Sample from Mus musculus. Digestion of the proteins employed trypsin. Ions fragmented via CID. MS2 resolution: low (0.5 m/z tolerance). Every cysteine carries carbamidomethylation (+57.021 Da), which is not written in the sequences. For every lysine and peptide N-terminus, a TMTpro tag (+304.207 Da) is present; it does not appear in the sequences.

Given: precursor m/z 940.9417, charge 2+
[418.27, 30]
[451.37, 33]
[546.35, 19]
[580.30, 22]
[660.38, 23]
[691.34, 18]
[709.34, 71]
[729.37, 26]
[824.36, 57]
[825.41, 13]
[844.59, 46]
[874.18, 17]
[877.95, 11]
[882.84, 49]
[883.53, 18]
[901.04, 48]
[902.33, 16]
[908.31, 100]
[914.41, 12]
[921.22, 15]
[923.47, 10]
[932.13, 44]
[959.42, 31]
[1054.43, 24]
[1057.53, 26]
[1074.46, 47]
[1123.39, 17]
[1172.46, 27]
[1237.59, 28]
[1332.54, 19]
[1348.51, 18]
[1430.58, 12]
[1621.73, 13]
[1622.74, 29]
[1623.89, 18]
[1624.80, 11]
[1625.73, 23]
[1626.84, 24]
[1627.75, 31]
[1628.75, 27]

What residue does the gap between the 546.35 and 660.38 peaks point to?
The gap amounts to 114.03; the matching residue is asparagine (N) at residue mass 114.04.

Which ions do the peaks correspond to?
b1 (418.27), y1 (451.37), b2 (546.35), y2 (580.30), b3 (660.38), y3-H2O (691.34), y3 (709.34), b4-H3PO4 (729.37), y4 (824.36), y4+i (825.41), a5 (914.41), p-H2O²⁺ (932.13), b6-H3PO4 (959.42), y6 (1054.43), b6 (1057.53), b7-H3PO4 (1074.46), y7-H3PO4 (1123.39), b7 (1172.46), y8-H3PO4 (1237.59), b9-H3PO4 (1332.54), b9 (1430.58)

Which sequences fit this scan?
LQNS[Phospho]DDDEEK
Conf.: confident

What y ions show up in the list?
y1, y2, y3, y4 and y6.

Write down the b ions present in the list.
b1, b2, b3, b6, b7 and b9.